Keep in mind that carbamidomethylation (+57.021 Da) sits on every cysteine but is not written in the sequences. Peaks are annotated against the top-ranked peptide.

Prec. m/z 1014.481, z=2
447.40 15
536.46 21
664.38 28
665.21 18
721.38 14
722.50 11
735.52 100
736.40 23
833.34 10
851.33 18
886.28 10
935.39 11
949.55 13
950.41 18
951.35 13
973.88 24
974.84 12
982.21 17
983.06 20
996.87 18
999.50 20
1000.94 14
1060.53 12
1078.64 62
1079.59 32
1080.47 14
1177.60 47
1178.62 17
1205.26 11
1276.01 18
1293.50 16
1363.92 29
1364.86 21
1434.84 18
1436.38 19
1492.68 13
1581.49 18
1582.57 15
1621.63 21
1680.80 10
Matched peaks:
m/z 735.52: y6
m/z 1078.64: y9
m/z 1177.60: y10
m/z 1363.92: y11
m/z 664.38: y5
m/z 736.40: y6 isotope
m/z 536.46: y4
m/z 1621.63: b14
m/z 950.41: b8
m/z 851.33: b7
m/z 1434.84: y12
m/z 1178.62: y10 isotope
m/z 1293.50: b11
m/z 447.40: b4
m/z 949.55: y8
m/z 1492.68: b13
m/z 951.35: b8 isotope
m/z 1060.53: y9-H2O
m/z 833.34: b7-H2O
m/z 1680.80: y14
Call: M[Oxidation]SLVM[Oxidation]AWVETIAQEMTR (near certain)
Mods: oxidation on M1 and oxidation on M5; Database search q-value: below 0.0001; Order taken from the database: M1-L3, T10-I11, M15-R17

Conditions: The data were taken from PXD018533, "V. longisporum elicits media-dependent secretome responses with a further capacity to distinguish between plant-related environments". The specimen is from Verticillium longisporum. The sample: strain: Vl43; material: culture supernatant (exoproteome); medium: simulated xylem medium; time: 4 days in test medium after 4 days pre-culture. Cleavage enzyme: trypsin. Instrument: LTQ Orbitrap Velos, CID. Fragment masses are of low resolution, good to about 0.5 m/z.